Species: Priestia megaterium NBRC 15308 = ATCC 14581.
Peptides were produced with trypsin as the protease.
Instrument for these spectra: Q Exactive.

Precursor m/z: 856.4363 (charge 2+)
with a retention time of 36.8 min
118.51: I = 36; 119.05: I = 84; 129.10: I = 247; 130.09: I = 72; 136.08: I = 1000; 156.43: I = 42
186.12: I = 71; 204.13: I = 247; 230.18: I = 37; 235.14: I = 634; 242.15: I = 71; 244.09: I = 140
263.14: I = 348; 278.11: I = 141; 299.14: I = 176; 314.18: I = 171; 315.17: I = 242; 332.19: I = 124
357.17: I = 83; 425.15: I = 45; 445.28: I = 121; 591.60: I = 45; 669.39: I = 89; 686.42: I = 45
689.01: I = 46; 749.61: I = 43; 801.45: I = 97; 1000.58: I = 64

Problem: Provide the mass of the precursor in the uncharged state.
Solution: That works out to 1710.858 Da: (m/z − 1.00728) × 2.

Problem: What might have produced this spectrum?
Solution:
1) VYYNGDAKDQLLQGK [99%]

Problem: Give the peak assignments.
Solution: 204.13 = y2; 332.19 = y3; 445.28 = y4; 686.42 = y6; 801.45 = y7; 1000.58 = y9; 263.14 = b2; 129.10 = y1-H2O; 130.09 = y1-NH3; 186.12 = y2-H2O; 314.18 = y3-H2O; 315.17 = y3-NH3; 669.39 = y6-NH3; 235.14 = a2; 242.15 = int QL; 244.09 = int DQ; 278.11 = int YN; 357.17 = int DQL; 136.08 = imm. Y

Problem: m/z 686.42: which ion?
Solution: You are looking at y6 at m/z 686.42, which corresponds to the last 6 residues (QLLQGK), charge 1+.

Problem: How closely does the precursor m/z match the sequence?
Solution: +0.2 ppm, based on a calculated m/z of 856.4361.